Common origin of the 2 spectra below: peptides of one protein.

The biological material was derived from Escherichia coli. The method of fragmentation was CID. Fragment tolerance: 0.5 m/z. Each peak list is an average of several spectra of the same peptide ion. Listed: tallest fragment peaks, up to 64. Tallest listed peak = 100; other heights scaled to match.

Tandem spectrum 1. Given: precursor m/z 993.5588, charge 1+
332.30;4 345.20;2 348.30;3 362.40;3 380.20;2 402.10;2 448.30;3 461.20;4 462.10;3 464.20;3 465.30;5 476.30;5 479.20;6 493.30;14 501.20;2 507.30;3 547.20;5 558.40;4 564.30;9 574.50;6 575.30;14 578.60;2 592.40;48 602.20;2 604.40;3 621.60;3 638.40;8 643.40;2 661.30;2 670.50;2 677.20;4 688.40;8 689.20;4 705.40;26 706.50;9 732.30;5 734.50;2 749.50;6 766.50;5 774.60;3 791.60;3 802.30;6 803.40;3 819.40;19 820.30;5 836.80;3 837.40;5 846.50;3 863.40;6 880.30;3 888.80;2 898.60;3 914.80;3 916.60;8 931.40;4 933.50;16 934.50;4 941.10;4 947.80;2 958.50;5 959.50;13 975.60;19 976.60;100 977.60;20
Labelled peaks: 638.40 y5 | 493.30 b4 | 592.40 b5 +V | 705.40 b6 +I | 819.40 b7 +N | 564.30 a5 | 975.60 precursor-18 | 976.60 precursor-17 | 706.50 b6 isotope | 820.30 b7 isotope
Peptide: INQHVINR, firm, 99%

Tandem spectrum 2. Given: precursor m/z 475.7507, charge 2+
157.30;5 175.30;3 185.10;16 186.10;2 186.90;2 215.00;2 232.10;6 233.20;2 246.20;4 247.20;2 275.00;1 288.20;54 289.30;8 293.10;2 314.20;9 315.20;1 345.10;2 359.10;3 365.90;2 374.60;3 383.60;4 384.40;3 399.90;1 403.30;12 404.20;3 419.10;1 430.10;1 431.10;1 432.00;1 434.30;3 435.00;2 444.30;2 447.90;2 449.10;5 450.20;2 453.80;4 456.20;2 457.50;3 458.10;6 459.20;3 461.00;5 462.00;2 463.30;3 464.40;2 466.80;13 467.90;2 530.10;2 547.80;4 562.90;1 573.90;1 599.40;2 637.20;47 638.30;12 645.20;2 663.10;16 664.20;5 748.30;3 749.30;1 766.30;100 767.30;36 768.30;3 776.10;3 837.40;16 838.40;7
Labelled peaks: 175.30 y1 +R | 288.20 y2 +L | 403.30 y3 +D | 637.20 y5 +YA | 766.30 y6 +E | 837.40 y7 +A | 185.10 b2 +IA | 314.20 b3 +E | 663.10 b6 +YAD | 456.20 y4-18 | 645.20 b6-18 | 466.80 precursor-18^2 | 404.20 y3 isotope | 638.30 y5 isotope | 664.20 b6 isotope | 767.30 y6 isotope | 838.40 y7 isotope
Peptide: IAEYADLR, firm, 99%

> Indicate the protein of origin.
Anaerobic glycerol-3-phosphate dehydrogenase subunit A (glpA, P0A9C0).

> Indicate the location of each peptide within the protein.
IAEYADLR (216-223), INQHVINR (240-247).

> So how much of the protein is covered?
The sequence coverage is 16 of 542 residues, equal to 3%.